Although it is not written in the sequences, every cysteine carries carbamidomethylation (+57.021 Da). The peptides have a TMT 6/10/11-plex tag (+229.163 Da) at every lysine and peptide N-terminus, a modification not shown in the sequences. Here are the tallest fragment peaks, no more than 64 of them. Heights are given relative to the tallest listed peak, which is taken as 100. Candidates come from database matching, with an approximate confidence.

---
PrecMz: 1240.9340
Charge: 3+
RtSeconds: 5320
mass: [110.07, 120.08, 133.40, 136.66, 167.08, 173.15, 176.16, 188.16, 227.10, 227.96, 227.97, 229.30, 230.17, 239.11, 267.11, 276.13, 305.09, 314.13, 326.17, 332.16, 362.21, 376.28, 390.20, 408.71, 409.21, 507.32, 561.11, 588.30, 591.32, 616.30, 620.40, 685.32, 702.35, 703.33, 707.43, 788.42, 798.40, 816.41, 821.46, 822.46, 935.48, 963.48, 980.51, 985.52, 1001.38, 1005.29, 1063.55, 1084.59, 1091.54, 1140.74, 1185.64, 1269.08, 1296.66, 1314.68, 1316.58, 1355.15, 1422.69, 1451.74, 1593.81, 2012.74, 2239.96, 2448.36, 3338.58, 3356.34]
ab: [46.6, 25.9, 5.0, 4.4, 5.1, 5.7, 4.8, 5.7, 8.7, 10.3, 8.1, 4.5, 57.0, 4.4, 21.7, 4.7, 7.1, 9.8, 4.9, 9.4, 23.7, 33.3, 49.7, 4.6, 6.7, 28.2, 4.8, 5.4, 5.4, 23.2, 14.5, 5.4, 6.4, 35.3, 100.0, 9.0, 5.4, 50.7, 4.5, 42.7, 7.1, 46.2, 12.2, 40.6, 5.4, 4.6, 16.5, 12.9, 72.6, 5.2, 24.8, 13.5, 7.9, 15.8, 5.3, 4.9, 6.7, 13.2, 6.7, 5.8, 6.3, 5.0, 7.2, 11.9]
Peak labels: 376.28 = y1 +K, 507.32 = y2 +M, 620.40 = y3 +I, 707.43 = y4 +S, 822.46 = y5 +N[Deamidated], 985.52 = y6 +Y, 1084.59 = y7 +V, 1185.64 = y8 +T, 1314.68 = y9 +E, 1451.74 = y10 +H, 390.20 = b1 +C, 616.30 = b3 +PE, 703.33 = b4 +S, 816.41 = b5 +L, 963.48 = b6 +F, 1091.54 = b7 +Q, 1422.69 = b10 +PSF, 1296.66 = y9-H2O, 685.32 = b4-H2O, 798.40 = b5-H2O, 362.21 = a1, 588.30 = a3, 788.42 = a5, 935.48 = a6, 1063.55 = a7, 227.10 = internal PE, 239.11 = internal HE-CO, 267.11 = internal HE, 276.13 = internal FQ, 305.09 = internal SCG, 314.13 = internal PES, 332.16 = internal PSF, 702.35 = internal PESLFQ, 110.07 = imm. H, 120.08 = imm. F, 230.17 = cleaved tag
Top candidate: CPESLFQPSFLGMESCGIHETVYN[Deamidated]SIMK
ID confidence: very high
Close rivals: -
Modifications: deamidation on N24
Elemental formula: C158[13C]8H256N36[15N]2O50S4
Error: +1.4 ppm
Share of listed intensity explained: 83%
Cleavages seen: 17 of 27
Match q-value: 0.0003
Residues the ladder does not order: P2-E3, P8-F10, L11-I18

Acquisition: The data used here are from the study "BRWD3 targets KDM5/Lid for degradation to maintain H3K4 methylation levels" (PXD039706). The sample comes from Drosophila melanogaster. Sample conditions: material: embryos; time: 18-24 h after egg laying; extract: anti-HA immunoprecipitation; mixed conditions: BRWD3-HA IP and Oregon-R control IP, 3 replicates each. Peptides were generated by digestion with trypsin. MS/MS on Orbitrap Fusion, fragmentation by HCD.